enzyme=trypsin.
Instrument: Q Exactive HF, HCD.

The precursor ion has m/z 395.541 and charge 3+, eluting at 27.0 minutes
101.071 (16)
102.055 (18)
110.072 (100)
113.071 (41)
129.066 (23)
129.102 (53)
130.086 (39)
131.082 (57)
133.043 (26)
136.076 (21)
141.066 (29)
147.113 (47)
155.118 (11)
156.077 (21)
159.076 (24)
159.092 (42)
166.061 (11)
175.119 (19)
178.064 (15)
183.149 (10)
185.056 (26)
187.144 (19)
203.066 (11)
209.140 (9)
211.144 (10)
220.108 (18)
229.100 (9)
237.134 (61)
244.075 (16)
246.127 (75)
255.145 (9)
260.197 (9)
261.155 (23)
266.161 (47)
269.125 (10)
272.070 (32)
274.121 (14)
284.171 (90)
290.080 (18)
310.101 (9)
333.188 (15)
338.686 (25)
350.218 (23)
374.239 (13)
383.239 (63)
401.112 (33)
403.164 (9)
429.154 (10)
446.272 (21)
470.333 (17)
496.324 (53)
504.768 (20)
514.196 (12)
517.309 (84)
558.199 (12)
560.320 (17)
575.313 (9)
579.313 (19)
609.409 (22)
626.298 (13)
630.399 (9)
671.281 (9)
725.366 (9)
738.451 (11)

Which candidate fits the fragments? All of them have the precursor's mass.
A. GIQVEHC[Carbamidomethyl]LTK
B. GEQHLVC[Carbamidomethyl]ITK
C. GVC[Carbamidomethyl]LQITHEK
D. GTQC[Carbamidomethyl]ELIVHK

It is D, GTQC[Carbamidomethyl]ELIVHK. Matching b and y ions: 1 for A, 1 for B, 1 for C and 7 for D.

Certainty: 0.99
Peak labels:
147.113  y(1)
284.171  y(2)
383.239  y(3)
496.324  y(4)
609.409  y(5)
738.451  y(6)
159.076  b(2)
129.102  y(1)-18
130.086  y(1)-17
266.161  y(2)-18
504.768  y(8)-18(2+)
141.066  b(2)-18
269.125  b(3)-18
429.154  b(4)-18
558.199  b(5)-18
671.281  b(6)-18
131.082  a(2)
350.218  int IVH
403.164  int C[Carbamidomethyl]EL
101.071  immonium Q
102.055  immonium E
110.072  immonium H
133.043  immonium C(cam)